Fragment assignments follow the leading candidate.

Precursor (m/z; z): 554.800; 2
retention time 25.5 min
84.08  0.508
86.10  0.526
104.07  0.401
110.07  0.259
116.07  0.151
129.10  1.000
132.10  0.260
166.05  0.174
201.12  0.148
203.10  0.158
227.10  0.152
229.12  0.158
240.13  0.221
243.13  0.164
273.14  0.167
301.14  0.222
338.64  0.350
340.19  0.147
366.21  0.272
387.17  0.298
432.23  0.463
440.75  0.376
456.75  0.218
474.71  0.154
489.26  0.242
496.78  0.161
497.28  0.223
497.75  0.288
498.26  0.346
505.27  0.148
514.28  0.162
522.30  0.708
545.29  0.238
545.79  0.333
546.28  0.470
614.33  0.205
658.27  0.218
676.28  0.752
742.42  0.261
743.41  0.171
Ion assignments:
84.08: Imm-K-NH3
86.10: Imm-L/I
110.07: Imm-H
132.10: y1
201.12: a2
229.12: b2
340.19: b3-NH3
366.21: y3
432.23: y7-NH3++
440.75: y7++
489.26: b8++
505.27: y8++
743.41: b6
Rank 1: VEKEKEPHL (80%)
Precursor neutral mass: 1107.585 Da

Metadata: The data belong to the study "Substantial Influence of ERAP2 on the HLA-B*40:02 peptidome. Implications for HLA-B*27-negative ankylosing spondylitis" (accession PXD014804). Organism: Homo sapiens. Experimental condition: strain: HMy2.C1R transfected with HLA-B*40:02; material: B lymphoblastoid cells; extract: HLA class I-bound peptides (W6/32 immunoaffinity, acid elution). The peptides were measured without protease digestion. The mass spectrometer used was Q Exactive, with HCD as the fragmentation method.